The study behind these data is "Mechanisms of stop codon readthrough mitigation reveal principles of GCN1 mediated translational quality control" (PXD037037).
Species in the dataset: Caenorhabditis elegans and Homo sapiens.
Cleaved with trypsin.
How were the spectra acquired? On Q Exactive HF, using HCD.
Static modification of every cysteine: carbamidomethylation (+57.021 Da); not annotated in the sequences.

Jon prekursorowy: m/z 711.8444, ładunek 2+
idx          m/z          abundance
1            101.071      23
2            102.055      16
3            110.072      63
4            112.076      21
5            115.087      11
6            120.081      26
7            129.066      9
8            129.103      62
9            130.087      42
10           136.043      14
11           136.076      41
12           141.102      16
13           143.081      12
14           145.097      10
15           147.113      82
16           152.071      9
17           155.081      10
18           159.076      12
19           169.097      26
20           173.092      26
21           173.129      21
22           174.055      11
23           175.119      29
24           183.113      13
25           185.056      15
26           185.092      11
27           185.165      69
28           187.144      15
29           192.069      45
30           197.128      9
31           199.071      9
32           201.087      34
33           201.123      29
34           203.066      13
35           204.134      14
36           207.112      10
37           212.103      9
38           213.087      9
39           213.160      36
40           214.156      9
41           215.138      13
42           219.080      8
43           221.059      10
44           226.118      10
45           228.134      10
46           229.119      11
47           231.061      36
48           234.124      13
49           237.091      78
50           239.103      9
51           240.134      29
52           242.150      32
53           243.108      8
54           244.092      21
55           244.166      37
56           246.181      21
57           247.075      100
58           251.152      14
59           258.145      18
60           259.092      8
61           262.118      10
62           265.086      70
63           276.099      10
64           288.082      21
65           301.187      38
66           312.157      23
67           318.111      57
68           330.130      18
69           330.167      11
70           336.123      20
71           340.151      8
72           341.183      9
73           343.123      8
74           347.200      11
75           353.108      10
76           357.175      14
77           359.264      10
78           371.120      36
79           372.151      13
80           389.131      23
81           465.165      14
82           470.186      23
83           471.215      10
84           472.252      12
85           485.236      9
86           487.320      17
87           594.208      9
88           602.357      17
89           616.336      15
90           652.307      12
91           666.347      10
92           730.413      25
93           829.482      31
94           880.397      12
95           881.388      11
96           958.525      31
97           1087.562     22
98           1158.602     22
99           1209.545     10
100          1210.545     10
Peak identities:
- 147.113: y1
- 246.181: y2
- 359.264: y3
- 487.320: y4
- 602.357: y5
- 730.413: y6
- 829.482: y7
- 958.525: y8
- 1087.562: y9
- 1158.602: y10
- 265.086: b2
- 336.123: b3
- 465.165: b4
- 594.208: b5
- 129.103: y1-H2O
- 130.087: y1-NH3
- 247.075: b2-H2O
- 318.111: b3-H2O
- 136.043: a1
- 237.091: a2
- 330.130: int(AEE)
- 357.175: int(EVQ)
- 372.151: int(QDQ)
- 485.236: int(QDQI)
- 101.071: imm(Q)
- 102.055: imm(E)
Top hit: M(+31.99)TAEEVQDQIVK
Assignment confidence: 85%
Close rivals: nothing close
Formula: C58H99N15O24S
Calculated mass: 1421.6708 Da
Error: +2.4 ppm
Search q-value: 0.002
Protein's organism: Caenorhabditis elegans
Observed mass: 1421.674 Da